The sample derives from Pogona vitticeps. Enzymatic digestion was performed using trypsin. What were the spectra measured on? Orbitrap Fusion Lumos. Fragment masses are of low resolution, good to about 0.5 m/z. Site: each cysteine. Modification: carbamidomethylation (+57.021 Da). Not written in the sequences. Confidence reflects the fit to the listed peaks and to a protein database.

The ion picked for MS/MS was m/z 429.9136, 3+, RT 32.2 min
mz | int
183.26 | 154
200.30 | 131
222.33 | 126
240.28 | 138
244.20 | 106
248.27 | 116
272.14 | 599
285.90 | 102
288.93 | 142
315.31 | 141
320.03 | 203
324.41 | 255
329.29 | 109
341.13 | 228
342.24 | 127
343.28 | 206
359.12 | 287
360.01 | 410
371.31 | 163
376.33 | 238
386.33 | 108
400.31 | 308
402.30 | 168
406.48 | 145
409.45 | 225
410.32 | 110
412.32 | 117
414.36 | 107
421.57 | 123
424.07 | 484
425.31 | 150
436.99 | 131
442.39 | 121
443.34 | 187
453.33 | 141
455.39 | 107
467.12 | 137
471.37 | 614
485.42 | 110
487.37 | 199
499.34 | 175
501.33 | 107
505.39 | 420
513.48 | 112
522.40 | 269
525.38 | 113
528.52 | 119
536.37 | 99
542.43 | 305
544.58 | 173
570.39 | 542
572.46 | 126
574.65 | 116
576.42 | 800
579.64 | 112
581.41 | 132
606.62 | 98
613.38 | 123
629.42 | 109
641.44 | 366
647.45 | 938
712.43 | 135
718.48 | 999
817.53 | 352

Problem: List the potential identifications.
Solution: AKDGVVAAAEKTK - 0.99

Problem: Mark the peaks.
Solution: 200.30 b2, 248.27 y2, 285.90 b6++, 288.93 y5++, 315.31 b3 or y6-H2O++, 324.41 y6++, 360.01 y7++, 376.33 y3, 409.45 y8++, 424.07 prec-H2O+++, 443.34 a5, 453.33 b5-H2O, 471.37 b5, 487.37 y10++ or y4-H2O, 505.39 y4, 570.39 b6, 576.42 y5, 641.44 b7, 647.45 y6, 712.43 b8, 718.48 y7, 817.53 y8

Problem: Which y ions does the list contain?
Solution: y2, y3, y4, y5, y6, y7 and y8.

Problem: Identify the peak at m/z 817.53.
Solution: The ion observed at m/z 817.53 is y8. It represents the last 8 residues (VAAAEKTK), charge 1+.